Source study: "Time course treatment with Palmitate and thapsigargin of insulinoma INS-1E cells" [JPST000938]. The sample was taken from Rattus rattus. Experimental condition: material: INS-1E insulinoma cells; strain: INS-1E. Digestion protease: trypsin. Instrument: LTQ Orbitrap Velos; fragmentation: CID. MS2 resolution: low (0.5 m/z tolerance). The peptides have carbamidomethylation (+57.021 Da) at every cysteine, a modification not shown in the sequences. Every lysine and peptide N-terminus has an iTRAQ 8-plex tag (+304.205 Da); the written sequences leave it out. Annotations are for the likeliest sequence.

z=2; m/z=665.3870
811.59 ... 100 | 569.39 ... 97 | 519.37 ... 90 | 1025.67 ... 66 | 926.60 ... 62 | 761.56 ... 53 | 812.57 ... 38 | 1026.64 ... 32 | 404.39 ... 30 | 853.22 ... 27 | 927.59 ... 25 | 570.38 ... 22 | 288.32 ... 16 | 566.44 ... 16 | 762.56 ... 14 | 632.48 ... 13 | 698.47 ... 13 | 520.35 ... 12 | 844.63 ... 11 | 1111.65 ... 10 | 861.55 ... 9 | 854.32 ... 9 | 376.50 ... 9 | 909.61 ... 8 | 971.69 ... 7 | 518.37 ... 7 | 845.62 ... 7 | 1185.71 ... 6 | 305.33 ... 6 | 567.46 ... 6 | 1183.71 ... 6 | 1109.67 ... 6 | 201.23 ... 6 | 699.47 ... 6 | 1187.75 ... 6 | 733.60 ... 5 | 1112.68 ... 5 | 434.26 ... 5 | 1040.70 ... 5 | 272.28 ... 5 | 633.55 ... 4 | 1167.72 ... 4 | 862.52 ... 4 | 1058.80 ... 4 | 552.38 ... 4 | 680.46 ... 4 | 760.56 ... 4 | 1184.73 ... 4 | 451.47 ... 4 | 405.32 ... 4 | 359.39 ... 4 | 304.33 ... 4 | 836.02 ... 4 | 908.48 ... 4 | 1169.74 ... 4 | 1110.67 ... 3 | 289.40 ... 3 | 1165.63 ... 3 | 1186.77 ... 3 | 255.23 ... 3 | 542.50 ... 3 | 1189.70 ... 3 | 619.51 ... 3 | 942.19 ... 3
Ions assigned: y2+ (272.28); y3+ (359.39); y5+ (569.39); y6+ (698.47); y7+ (811.59); y8+ (926.60); b1+ (404.39); b2+ (519.37); b3+ (632.48); b4+ (761.56); b6+ (971.69); b7+ (1058.80); y2-NH3+ (255.23); y5-NH3+ (552.38); y6-H2O+ (680.46); y8-NH3+ (909.61); b7-H2O+ (1040.70); a1+ (376.50); a4+ (733.60); b1+ M+1 (405.32); b2+ M+1 (520.35); y5+ M+1 (570.38); b3+ M+1 (633.55); y6+ M+1 (699.47); b4+ M+1 (762.56); y7+ M+1 (812.57); y8+ M+1 (927.59)
Call: VDLEPISPR - 0.99
Mods: only the fixed ones
Theoretical neutral mass: 1328.7607 Da
Share of listed intensity explained: 67%